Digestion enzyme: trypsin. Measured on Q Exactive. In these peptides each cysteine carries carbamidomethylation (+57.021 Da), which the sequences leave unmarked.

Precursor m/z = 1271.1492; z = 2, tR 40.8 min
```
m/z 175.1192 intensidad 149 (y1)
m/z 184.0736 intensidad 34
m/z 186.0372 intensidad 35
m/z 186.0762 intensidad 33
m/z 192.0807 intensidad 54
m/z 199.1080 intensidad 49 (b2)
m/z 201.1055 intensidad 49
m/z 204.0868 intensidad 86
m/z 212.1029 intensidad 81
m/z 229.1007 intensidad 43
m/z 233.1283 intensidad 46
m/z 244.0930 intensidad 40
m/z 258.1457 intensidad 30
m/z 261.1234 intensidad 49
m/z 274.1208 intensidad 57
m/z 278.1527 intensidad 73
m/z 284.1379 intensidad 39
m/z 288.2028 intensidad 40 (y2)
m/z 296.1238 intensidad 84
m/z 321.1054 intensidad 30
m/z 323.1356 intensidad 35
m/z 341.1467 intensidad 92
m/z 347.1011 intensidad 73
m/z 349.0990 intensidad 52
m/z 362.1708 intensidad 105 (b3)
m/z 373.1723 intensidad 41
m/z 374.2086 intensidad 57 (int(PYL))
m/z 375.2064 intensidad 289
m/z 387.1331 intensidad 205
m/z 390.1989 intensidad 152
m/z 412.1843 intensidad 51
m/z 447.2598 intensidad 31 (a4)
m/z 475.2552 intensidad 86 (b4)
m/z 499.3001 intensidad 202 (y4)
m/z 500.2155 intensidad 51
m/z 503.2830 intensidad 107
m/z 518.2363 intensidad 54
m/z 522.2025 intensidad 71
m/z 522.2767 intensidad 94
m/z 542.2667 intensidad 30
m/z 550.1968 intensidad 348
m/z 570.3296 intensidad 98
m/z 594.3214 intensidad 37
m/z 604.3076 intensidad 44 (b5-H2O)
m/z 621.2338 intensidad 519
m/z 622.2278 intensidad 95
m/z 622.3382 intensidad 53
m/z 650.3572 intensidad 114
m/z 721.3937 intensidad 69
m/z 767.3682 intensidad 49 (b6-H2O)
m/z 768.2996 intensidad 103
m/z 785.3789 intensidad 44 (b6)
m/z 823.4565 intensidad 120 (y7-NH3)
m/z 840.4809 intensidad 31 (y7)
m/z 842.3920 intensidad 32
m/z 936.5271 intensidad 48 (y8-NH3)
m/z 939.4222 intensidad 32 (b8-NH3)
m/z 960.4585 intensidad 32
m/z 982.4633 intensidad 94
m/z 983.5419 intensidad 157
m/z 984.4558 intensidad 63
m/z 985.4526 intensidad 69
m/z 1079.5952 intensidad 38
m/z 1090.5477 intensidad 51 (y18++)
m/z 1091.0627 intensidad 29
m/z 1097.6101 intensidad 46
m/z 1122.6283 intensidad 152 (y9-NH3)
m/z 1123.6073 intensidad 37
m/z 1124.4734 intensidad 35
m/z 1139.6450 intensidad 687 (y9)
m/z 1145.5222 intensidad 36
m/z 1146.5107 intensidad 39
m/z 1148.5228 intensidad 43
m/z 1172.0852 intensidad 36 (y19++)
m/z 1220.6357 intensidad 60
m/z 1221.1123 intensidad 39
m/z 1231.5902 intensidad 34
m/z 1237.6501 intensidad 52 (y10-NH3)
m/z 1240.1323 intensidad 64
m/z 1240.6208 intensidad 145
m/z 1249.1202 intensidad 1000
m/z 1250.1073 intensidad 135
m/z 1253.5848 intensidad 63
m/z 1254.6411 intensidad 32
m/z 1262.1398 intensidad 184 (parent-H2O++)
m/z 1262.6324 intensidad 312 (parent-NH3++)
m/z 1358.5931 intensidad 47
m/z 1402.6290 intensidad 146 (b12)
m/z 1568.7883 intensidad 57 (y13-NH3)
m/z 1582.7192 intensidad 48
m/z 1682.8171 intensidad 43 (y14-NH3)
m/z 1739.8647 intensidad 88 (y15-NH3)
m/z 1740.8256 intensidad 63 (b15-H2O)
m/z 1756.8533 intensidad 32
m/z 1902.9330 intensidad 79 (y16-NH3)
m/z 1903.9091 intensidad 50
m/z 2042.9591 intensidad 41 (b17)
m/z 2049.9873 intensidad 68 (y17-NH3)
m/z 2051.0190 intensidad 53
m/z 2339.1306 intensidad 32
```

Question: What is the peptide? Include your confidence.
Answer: TPYLFYGNSMLDWIGQRPNLR [strong, 90%]

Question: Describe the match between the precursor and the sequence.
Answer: theoretical_mz=1271.1390; error=+8.0 ppm.

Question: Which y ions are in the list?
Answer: y1, y2, y4, y7, y9, y18 and y19.